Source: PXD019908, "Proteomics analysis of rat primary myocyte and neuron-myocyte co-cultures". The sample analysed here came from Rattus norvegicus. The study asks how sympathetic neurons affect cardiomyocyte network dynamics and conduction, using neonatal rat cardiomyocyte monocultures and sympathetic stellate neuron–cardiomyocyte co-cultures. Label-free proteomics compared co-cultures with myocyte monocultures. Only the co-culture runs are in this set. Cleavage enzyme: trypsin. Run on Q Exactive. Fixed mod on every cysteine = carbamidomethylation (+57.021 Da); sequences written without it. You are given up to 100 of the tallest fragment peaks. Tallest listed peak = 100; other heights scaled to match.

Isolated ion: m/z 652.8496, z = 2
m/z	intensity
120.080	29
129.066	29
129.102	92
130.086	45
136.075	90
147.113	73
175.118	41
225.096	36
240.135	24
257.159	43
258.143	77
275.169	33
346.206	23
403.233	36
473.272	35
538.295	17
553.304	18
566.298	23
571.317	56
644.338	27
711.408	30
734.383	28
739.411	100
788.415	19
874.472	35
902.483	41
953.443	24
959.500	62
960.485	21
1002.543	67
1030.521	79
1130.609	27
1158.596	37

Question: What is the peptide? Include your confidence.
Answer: RAEITPAYGAQK (secure, 99%)

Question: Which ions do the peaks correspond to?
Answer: 129.066 is internal GA | 129.102 is y(1)-H2O | 130.086 is y(1)-NH3 | 136.075 is immonium Y | 147.113 is y(1) | 257.159 is y(2)-H2O | 258.143 is y(2)-NH3 | 275.169 is y(2) | 346.206 is y(3) | 403.233 is y(4) | 553.304 is b(5)-H2O | 566.298 is y(5) | 571.317 is b(5) | 644.338 is parent-NH3 2+ | 734.383 is y(7) | 739.411 is b(7) | 902.483 is b(8) | 959.500 is b(9) | 1002.543 is a(10) | 1030.521 is b(10) | 1158.596 is b(11)

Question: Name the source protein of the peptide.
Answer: Growth hormone-inducible transmembrane protein (Ghitm, Q5XIA8), residues 302 to 313.

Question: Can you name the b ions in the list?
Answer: b5, b7, b8, b9, b10 and b11.

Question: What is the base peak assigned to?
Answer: mz=739.411; ion=b(7); description=the first 7 residues (RAEITPA), charge 1+

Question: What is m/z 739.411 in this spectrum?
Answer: m/z 739.411 = b(7); the first 7 residues (RAEITPA), charge 1+.